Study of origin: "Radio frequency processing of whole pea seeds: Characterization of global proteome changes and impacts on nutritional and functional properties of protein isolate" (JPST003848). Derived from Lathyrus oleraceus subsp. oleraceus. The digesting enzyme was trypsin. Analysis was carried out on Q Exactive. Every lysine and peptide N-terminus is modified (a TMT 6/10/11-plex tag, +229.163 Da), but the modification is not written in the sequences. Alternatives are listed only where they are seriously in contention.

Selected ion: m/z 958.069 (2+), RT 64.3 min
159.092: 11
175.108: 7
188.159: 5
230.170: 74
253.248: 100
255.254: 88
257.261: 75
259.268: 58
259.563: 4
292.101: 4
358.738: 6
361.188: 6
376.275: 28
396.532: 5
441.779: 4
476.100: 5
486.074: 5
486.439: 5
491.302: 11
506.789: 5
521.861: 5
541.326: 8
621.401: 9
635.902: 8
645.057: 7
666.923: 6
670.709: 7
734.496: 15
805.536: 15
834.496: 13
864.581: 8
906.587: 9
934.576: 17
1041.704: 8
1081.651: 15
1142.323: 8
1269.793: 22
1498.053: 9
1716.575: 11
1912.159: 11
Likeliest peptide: FKAEFPVFDK, probability 99%
PTMs: only the fixed ones
Calculated monoisotopic mass: 1914.1224 Da
Explained intensity: 29%
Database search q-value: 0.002
Measured neutral mass: 1914.123 Da
Explained peaks:
159.092: 11 (none)
175.108: 7 (none)
188.159: 5 (none)
230.170: 74 (intact tag)
253.248: 100 (none)
255.254: 88 (none)
257.261: 75 (none)
259.268: 58 (none)
259.563: 4 (none)
292.101: 4 (none)
358.738: 6 (none)
361.188: 6 (none)
376.275: 28 (y1+)
396.532: 5 (none)
441.779: 4 (none)
476.100: 5 (none)
486.074: 5 (none)
486.439: 5 (none)
491.302: 11 (y2+)
506.789: 5 (none)
521.861: 5 (none)
541.326: 8 (b5++)
621.401: 9 (none)
635.902: 8 (none)
645.057: 7 (none)
666.923: 6 (none)
670.709: 7 (none)
734.496: 15 (b2+)
805.536: 15 (b3+)
834.496: 13 (y5+)
864.581: 8 (none)
906.587: 9 (a4+)
934.576: 17 (b4+)
1041.704: 8 (none)
1081.651: 15 (b5+)
1142.323: 8 (none)
1269.793: 22 (none)
1498.053: 9 (none)
1716.575: 11 (none)
1912.159: 11 (none)